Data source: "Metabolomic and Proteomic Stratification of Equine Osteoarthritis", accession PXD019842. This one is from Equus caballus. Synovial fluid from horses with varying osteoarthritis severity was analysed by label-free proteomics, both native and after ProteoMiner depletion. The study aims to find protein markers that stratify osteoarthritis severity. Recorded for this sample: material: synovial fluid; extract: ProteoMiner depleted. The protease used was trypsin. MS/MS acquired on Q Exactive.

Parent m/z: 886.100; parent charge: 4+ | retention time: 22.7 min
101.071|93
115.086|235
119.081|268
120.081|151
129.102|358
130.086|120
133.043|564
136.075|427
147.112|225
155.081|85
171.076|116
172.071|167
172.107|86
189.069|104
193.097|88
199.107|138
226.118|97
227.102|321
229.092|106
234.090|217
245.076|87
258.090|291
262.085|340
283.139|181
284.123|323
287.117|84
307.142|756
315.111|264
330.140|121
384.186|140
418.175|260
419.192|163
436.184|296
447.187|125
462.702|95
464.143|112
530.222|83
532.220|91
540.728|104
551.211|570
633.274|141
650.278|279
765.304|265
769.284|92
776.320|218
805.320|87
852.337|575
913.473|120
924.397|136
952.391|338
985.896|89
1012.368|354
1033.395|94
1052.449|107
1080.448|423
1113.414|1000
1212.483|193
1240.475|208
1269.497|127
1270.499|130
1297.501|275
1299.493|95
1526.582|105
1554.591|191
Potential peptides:
1. C(cam)TNTRDGFQC(cam)GPC(cam)PEGYTGNGVTC(cam)SDVDEC(cam)K, probability 99%
Modified residues: carbamidomethylation on C1, carbamidomethylation on C10, carbamidomethylation on C13, carbamidomethylation on C24 and carbamidomethylation on C30
Formula: C139H213N43O56S5
Matched intensity: 84%
Bonds covered: 19 of 30
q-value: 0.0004
Species: Equus caballus
Measured neutral mass: 3540.371 Da
Order not fixed by the main ion series: C1-T2, N3-R5, D6-G7, P12-C13, P14-N20
Peak annotations:
| m/z | ion |
|---|---|
| 101.071 | imm(Q) |
| 120.081 | imm(F) |
| 129.102 | y1-H2O |
| 130.086 | y1-NH3 |
| 133.043 | a1 |
| 136.075 | imm(Y) |
| 147.112 | y1 |
| 155.081 | internal GP |
| 172.071 | internal GN |
| 199.107 | internal PE-CO |
| 227.102 | internal PE |
| 229.092 | internal GNG |
| 234.090 | a2 |
| 245.076 | internal DE |
| 258.090 | internal PC(cam) |
| 262.085 | b2 |
| 284.123 | internal PEG |
| 307.142 | y2 |
| 315.111 | internal C(cam)GP |
| 330.140 | internal TGNG |
| 418.175 | y3-H2O |
| 436.184 | y3 |
| 447.187 | internal PEGY |
| 464.143 | internal TC(cam)SD |
| 532.220 | b9-NH3++ |
| 540.728 | b9++ |
| 551.211 | y4 |
| 633.274 | b5 |
| 650.278 | y5 |
| 765.304 | y6 |
| 769.284 | b13-NH3++ |
| 805.320 | b7 |
| 852.337 | y7 |
| 924.397 | a8 |
| 952.391 | b8 |
| 985.896 | y18-NH3++ |
| 1012.368 | y8 |
| 1052.449 | a9 |
| 1080.448 | b9 |
| 1113.414 | y9 |
| 1212.483 | y10 |
| 1240.475 | b10 |
| 1269.497 | y11 |
| 1270.499 | y11 iso1 |
| 1297.501 | b11 |
| 1526.582 | a13 |
| 1554.591 | b13 |